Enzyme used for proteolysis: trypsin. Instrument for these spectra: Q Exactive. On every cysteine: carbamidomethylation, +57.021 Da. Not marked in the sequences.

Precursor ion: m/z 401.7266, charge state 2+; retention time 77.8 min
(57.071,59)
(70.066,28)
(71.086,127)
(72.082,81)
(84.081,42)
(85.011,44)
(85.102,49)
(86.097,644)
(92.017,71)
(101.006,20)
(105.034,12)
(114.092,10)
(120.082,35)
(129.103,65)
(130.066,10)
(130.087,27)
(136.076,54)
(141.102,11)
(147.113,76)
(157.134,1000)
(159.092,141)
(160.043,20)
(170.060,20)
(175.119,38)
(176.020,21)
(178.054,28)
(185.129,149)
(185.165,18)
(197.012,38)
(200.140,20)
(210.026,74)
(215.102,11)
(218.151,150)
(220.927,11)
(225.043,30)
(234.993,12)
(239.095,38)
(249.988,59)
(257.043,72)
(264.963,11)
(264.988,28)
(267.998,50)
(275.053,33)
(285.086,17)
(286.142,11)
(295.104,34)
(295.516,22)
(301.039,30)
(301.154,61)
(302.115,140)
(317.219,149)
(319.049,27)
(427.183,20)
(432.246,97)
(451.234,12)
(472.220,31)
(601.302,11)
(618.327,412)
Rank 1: AIWDVAK
Probability: 99%
Modified residues: none; Formula: C38H59N9O10; Mass error: +0.2 ppm; Share of listed intensity explained: 72%; Backbone bonds with an ion: 5 of 6; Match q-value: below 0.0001
Fragment annotation:
| m/z | ion |
|---|---|
| 72.08 | V immonium |
| 84.08 | K-NH3 immonium |
| 86.10 | L/I immonium |
| 129.10 | y(1)-H2O |
| 130.09 | y(1)-NH3 |
| 147.11 | y(1) |
| 157.13 | a(2) |
| 159.09 | W immonium |
| 185.13 | b(2) |
| 200.14 | y(2)-H2O |
| 215.10 | internal DV |
| 218.15 | y(2) |
| 286.14 | internal DVA |
| 301.15 | y(5)-NH3^2 |
| 302.12 | internal WD |
| 317.22 | y(3) |
| 432.25 | y(4) |
| 472.22 | internal WDVA |
| 601.30 | y(5)-NH3 |
| 618.33 | y(5) |